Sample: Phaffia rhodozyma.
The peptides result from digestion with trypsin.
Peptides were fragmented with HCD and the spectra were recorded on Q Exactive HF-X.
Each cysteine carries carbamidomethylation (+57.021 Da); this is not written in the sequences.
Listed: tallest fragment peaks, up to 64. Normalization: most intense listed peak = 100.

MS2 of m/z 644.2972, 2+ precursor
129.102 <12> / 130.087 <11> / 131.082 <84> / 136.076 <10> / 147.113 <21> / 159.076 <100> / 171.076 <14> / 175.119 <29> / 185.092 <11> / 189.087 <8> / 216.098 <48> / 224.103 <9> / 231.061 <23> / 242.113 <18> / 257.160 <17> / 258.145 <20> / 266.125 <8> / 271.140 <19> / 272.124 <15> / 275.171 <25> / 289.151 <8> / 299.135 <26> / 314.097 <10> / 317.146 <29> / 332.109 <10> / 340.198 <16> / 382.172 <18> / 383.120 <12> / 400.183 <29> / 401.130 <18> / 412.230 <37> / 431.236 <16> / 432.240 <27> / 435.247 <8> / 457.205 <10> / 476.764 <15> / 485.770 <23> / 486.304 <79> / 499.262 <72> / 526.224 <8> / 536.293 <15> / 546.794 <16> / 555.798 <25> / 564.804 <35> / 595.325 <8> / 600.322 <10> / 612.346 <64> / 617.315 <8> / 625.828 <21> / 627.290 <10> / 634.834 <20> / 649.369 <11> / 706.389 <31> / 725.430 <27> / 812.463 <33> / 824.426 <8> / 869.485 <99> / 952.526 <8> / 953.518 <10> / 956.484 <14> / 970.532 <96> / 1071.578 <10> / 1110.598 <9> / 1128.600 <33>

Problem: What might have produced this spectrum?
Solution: {"DDTSYGYPK(gg)K": "99%"}

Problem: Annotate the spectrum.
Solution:
mz,ion
486.30,y3
706.39,y5
231.06,b2
147.11,y1
401.13,b4-H2O
956.48,y7
129.10,y1-H2O
130.09,y1-NH3
649.37,y4
332.11,b3
136.08,imm(Y)
314.10,b3-H2O

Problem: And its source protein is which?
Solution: G protein beta subunit-like protein (A0A0F7SLI5), residues 77 to 86.

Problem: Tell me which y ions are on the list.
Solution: y1, y3, y4, y5 and y7.

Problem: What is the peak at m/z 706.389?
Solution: The peak at m/z 706.389 is y5: the last 5 residues (GYPKK), charge 1+.